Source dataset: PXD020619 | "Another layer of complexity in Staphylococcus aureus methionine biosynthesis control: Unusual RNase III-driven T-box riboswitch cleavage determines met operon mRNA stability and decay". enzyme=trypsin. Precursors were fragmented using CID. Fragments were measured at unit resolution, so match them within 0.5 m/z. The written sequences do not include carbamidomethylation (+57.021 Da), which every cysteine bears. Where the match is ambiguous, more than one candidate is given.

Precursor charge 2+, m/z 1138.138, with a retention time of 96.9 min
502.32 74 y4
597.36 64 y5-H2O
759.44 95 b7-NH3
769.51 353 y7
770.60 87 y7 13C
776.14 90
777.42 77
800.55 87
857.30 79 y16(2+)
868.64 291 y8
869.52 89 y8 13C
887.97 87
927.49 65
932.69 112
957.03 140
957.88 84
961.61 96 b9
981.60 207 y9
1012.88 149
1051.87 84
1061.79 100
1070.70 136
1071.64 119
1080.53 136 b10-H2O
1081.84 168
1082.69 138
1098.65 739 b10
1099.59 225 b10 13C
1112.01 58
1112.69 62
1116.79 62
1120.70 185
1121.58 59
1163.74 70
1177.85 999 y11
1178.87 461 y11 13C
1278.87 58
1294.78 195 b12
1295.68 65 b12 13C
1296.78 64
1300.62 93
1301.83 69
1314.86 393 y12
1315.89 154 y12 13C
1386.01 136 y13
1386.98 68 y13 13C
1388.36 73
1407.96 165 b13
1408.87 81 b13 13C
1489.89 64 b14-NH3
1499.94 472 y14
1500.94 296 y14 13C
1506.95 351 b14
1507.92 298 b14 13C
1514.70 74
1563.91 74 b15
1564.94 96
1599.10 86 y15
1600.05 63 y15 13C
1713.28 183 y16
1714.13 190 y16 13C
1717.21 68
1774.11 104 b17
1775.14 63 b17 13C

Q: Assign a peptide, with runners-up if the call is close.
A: YAQSLNVNAHPVIVGPITFVK(+8.01) (0.99)

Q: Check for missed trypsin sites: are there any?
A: No, none.